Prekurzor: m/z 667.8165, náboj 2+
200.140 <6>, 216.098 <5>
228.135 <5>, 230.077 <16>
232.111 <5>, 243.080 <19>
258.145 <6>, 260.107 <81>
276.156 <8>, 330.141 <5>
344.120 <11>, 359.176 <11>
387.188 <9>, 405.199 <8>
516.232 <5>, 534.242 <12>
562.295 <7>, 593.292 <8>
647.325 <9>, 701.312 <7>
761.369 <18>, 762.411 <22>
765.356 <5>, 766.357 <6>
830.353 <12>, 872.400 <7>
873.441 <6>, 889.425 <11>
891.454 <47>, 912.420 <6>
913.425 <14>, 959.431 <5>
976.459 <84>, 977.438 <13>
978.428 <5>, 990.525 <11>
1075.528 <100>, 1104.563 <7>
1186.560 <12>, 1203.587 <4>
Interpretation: MQVSQNLEEEK - 99%
Modified residues: none
Formula: C54H91N15O22S
Precursor mass error: +0.0 ppm
Matched intensity: 70%
From protein: Chitin biosynthesis protein CHS5 (CHS5, Q12114)
Position in protein: 47-57
Observed mass: 1333.618 Da
Fragment matches:
200.140 → QV-CO internal
216.098 → SQ internal
228.135 → QV internal
232.111 → a2
243.080 → b2-NH3
258.145 → y2-H2O
260.107 → b2
276.156 → y2
330.141 → SQN internal
359.176 → b3
387.188 → y3-H2O
405.199 → y3
516.232 → y4-H2O
534.242 → y4
593.292 → y10-H2O++
647.325 → y5
761.369 → y6
872.400 → y7-NH3
889.425 → y7
912.420 → b8-H2O
959.431 → y8-NH3
976.459 → y8
1075.528 → y9
1186.560 → y10-NH3
1203.587 → y10

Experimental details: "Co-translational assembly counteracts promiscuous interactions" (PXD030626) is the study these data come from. The sample analysed here came from Saccharomyces cerevisiae. Experimental condition: material: affinity pull-down eluate. Cleavage enzyme: trypsin. The instrument used was Orbitrap Fusion Lumos. Where isotope peaks gave a fragment's charge, it was converted to its singly charged m/z.